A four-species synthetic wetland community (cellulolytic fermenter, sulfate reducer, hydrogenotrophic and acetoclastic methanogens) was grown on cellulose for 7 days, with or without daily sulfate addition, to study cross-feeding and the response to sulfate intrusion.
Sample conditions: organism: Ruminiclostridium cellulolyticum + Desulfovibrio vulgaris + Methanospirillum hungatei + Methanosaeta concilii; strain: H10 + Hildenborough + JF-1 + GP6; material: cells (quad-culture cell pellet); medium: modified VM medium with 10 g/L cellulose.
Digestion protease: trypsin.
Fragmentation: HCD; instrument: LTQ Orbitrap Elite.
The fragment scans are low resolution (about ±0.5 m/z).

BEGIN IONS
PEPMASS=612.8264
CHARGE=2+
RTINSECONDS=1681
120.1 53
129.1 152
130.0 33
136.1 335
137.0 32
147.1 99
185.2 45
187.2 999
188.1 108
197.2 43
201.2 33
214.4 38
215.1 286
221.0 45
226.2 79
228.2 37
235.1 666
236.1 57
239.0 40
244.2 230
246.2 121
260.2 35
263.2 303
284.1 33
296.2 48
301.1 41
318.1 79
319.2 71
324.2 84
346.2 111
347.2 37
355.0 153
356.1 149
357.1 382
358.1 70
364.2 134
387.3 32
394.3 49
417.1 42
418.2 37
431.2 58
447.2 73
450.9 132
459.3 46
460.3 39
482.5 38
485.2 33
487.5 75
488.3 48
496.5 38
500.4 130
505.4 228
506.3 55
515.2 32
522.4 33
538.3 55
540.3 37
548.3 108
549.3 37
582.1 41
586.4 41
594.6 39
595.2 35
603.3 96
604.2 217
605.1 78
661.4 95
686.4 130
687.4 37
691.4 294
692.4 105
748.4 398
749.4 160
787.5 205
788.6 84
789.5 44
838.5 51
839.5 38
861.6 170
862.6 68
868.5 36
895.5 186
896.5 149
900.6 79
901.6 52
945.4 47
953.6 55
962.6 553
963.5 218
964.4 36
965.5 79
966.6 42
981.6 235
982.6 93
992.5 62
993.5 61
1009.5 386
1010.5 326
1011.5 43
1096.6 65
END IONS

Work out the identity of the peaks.
* 147.1 = y1+ +K
* 318.1 = y3+ +NG
* 447.2 = y4+ +E
* 548.3 = y5+ +T
* 661.4 = y6+ +L
* 748.4 = y7+ +S
* 861.6 = y8+ +I
* 962.6 = y9+ +T
* 263.2 = b2+ +YV
* 364.2 = b3+ +T
* 129.1 = y1-H2O+
* 187.2 = y2-NH3+
* 246.2 = b2-NH3+
* 346.2 = b3-H2O+
* 459.3 = b4-H2O+
* 235.1 = a2+
* 604.2 = prec-H2O++
* 549.3 = y5+ M+1
* 749.4 = y7+ M+1
* 862.6 = y8+ M+1
* 963.5 = y9+ M+1

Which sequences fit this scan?
YVTISLTENGK
Estimated probability: 99%